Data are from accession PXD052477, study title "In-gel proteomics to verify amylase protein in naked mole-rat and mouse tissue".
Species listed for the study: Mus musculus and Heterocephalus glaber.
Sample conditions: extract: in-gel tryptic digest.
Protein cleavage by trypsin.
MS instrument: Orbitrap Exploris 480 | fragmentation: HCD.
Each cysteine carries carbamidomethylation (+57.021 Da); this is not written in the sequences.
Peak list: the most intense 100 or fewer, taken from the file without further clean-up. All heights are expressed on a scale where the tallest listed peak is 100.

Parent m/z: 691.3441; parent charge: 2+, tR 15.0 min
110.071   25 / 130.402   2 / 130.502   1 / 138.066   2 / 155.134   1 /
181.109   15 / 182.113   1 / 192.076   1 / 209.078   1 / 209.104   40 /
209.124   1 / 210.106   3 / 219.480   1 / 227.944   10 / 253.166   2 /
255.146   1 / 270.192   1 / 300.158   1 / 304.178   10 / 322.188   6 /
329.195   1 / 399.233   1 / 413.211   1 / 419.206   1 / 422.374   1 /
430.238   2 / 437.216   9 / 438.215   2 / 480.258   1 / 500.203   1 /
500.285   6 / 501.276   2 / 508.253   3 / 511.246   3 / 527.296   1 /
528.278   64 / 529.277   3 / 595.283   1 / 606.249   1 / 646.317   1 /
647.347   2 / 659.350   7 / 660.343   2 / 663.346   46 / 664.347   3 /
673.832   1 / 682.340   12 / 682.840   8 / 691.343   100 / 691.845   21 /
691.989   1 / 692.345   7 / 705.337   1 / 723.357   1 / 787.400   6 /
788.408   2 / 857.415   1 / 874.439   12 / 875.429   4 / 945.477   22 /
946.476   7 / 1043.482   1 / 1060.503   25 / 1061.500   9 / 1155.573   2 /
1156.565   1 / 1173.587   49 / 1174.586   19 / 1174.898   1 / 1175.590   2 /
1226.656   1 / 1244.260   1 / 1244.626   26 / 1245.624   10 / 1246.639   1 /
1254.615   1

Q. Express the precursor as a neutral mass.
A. 1380.674 Da, where the mass equals 2 times (m/z − 1.00728).

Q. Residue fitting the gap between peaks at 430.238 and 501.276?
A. Peak-to-peak difference 71.038; matches alanine (A), residue mass 71.037.

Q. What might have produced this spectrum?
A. {"HALDASQGTATGPR": "99%"}

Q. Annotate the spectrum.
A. 110.071: immonium H | 181.109: a2 | 182.113: a2 M+1 | 209.104: b2 | 210.106: b2 M+1 | 255.146: y2-NH3 | 300.158: int ALD | 304.178: b3-H2O | 322.188: b3 | 329.195: y3 | 413.211: y4-NH3 | 419.206: b4-H2O | 430.238: y4 | 437.216: b4 | 438.215: b4 M+1 | 480.258: a5 | 501.276: y5 | 508.253: b5 | 595.283: b6 | 659.350: y7 | 682.340: p-H2O++ | 682.840: p-H2O++ M+1 | 691.343: p++ | 691.845: p++ M+1 | 692.345: p++ M+2 | 705.337: b7-H2O | 787.400: y8 | 788.408: y8 M+1 | 857.415: y9-NH3 | 874.439: y9 | 945.477: y10 | 946.476: y10 M+1 | 1043.482: y11-NH3 | 1060.503: y11 | 1061.500: y11 M+1 | 1155.573: y12-H2O | 1173.587: y12 | 1174.586: y12 M+1 | 1175.590: y12 M+2 | 1244.626: y13 | 1245.624: y13 M+1

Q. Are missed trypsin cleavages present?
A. None present.